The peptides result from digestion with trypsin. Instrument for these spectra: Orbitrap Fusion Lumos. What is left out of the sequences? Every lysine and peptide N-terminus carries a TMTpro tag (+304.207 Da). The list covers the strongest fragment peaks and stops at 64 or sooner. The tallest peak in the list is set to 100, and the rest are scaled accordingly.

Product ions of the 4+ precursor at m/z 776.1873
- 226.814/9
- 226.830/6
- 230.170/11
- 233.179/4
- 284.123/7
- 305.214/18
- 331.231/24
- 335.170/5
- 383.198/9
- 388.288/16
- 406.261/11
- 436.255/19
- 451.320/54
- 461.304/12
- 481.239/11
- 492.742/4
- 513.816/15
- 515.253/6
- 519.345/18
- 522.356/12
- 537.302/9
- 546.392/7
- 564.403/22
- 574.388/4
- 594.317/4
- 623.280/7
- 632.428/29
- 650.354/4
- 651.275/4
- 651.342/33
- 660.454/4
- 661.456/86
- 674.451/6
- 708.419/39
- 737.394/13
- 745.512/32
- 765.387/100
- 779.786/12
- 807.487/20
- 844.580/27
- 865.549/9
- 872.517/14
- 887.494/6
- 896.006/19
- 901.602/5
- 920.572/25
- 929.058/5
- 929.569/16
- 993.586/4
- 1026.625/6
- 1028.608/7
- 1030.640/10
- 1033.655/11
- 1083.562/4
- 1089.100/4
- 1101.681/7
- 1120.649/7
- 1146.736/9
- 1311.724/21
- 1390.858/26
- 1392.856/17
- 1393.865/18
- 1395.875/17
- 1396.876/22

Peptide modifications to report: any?
No reportable modification.

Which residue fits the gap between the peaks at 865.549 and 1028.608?
Observed difference: 163.059. Matching residue: tyrosine (Y). Residue mass: 163.063.

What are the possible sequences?
- MTNNPPSAQIKPGEYGFPLK (99%)

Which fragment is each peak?
451.320 → y1
564.403 → y2
661.456 → y3
331.231 → y3(2+)
865.549 → y5
1028.608 → y6
1311.724 → y9
872.517 → y10(2+)
929.058 → y11(2+)
1120.649 → y15(2+)
779.786 → y16(3+)
436.255 → b1
537.302 → b2
651.342 → b3
765.387 → b4
896.006 → b11(2+)
546.392 → y2-18
887.494 → b11-17(2+)
737.394 → a4
284.123 → int(PGE)
481.239 → int(PPSAQ)
651.275 → int(PGEYGF)
674.451 → int(QIK)
929.569 → int(PSAQIK)
305.214 → whole tag
Likely interfering peptide: TLILVGEAK, charge 2, m/z 776.50; its peaks: b2 519.345, y2 522.356, b3 632.428, y4 708.419, b4 745.512, y5 807.487, b5 844.580, b6 901.602, y6 920.572, b7 1030.640, y7 1033.655, b8 1101.681, y8 1146.736